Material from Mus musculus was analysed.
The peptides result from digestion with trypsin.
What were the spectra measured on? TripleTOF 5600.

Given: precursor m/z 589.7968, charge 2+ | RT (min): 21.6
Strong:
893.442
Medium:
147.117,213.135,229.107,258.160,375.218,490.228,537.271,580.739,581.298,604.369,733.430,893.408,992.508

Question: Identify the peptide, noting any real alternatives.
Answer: WVC(cam)ETKLDK
Match probability: 99%

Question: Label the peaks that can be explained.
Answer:
258.160	a2
375.218	y3
604.369	y5
893.442	y7
992.508	y8